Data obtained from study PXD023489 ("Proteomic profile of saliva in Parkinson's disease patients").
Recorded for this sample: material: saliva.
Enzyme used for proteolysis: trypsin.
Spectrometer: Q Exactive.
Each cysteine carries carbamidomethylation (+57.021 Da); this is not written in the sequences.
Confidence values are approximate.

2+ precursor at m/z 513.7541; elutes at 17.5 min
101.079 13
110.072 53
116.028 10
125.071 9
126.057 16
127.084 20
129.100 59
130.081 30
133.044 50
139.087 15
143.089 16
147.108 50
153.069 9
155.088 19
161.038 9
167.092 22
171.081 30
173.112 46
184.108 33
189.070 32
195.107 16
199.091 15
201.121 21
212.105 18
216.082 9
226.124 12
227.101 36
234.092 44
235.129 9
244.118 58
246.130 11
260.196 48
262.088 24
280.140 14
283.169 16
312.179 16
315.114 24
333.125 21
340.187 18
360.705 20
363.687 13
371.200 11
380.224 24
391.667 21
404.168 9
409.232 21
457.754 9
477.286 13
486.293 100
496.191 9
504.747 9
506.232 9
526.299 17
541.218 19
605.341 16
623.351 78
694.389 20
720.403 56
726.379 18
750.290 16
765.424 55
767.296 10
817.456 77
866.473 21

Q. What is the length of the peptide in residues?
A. 9 residues long.

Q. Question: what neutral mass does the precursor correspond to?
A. Result 1025.494 Da; calc: (m/z − 1.00728) × 2.

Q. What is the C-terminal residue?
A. Lysine, i.e. K.

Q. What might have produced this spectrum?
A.
1. CTAAHPELK 99%

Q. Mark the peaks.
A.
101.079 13 unassigned
110.072 53 Imm-H
116.028 10 unassigned
125.071 9 unassigned
126.057 16 unassigned
127.084 20 unassigned
129.100 59 unassigned
130.081 30 unassigned
133.044 50 a1
139.087 15 unassigned
143.089 16 unassigned
147.108 50 unassigned
153.069 9 unassigned
155.088 19 unassigned
161.038 9 unassigned
167.092 22 unassigned
171.081 30 unassigned
173.112 46 unassigned
184.108 33 unassigned
189.070 32 unassigned
195.107 16 unassigned
199.091 15 unassigned
201.121 21 unassigned
212.105 18 unassigned
216.082 9 unassigned
226.124 12 unassigned
227.101 36 unassigned
234.092 44 a2
235.129 9 unassigned
244.118 58 unassigned
246.130 11 unassigned
260.196 48 y2
262.088 24 b2
280.140 14 internal AAH
283.169 16 unassigned
312.179 16 y5++
315.114 24 b3-H2O
333.125 21 b3
340.187 18 internal PEL
360.705 20 unassigned
363.687 13 unassigned
371.200 11 unassigned
380.224 24 unassigned
391.667 21 unassigned
404.168 9 unassigned
409.232 21 unassigned
457.754 9 unassigned
477.286 13 unassigned
486.293 100 y4
496.191 9 unassigned
504.747 9 precursor-H2O++
506.232 9 unassigned
526.299 17 unassigned
541.218 19 b5
605.341 16 y5-H2O
623.351 78 y5
694.389 20 y6
720.403 56 unassigned
726.379 18 unassigned
750.290 16 unassigned
765.424 55 y7
767.296 10 unassigned
817.456 77 unassigned
866.473 21 y8

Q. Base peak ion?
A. Identity of m/z 486.293: y4 - the last 4 residues (PELK), charge 1+.

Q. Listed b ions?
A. b2, b3 and b5.

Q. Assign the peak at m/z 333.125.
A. The ion b3 accounts for m/z 333.125: the first 3 residues (CTA), charge 1+.